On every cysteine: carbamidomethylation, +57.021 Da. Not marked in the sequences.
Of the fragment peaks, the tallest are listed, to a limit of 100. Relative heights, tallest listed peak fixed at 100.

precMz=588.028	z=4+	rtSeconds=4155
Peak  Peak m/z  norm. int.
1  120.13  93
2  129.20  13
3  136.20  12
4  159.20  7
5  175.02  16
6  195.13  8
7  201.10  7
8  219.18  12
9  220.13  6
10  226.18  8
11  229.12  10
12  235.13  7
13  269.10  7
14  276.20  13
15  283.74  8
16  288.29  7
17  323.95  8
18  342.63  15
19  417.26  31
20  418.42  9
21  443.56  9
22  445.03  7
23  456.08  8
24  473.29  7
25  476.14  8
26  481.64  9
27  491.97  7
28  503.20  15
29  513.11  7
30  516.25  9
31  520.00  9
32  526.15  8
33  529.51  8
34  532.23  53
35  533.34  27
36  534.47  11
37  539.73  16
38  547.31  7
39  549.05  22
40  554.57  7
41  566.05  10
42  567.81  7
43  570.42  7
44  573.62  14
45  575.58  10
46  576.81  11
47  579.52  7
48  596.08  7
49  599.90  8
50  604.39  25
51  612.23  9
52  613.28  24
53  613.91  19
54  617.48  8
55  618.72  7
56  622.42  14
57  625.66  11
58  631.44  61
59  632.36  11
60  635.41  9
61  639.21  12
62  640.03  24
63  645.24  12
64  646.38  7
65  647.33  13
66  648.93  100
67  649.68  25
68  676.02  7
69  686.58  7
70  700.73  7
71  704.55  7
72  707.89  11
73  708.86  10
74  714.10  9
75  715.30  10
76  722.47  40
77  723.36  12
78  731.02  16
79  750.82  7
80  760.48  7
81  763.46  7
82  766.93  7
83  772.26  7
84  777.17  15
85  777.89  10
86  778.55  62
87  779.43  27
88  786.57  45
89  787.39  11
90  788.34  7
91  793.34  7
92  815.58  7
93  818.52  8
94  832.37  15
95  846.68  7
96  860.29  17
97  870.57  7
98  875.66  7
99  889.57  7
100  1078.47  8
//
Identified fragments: y1 (175.02); y3 (417.26); y4 (532.23); y5 (631.44); y6 (778.55); b2 (201.10); b6 (549.05); b10 (1078.47); b10^2 (539.73); b12^2 (648.93); b13^2 (722.47); b14^2 (786.57); b15^2 (860.29); b17^3 (645.24); y6-H2O (760.48); b11-H2O^2 (604.39); b11^2 or y5-H2O (613.28); imm(F) (120.13); y3 iso1 (418.42); y5 iso1 (632.36); y6 iso1 (779.43)
Possible peptides:
1. EAHGPGERDEFAFQFVDLER, near certain
PTMs: none; Share of listed intensity explained: 47%; Cleavages seen: 10 of 19; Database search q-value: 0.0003; Observed mass: 2348.083 Da; Order taken from the database: E1-A2, H3-G6, E7-E10, F11-A12, L18-E19

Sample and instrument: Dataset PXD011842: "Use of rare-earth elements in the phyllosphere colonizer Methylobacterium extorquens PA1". Biological source: Methylorubrum extorquens PA1. The sample: strain: PA1; material: bacterial cells. Proteolytic enzyme: trypsin. The instrument in this experiment was Orbitrap Fusion; ions were fragmented by HCD. Fragment tolerance: 0.5 m/z.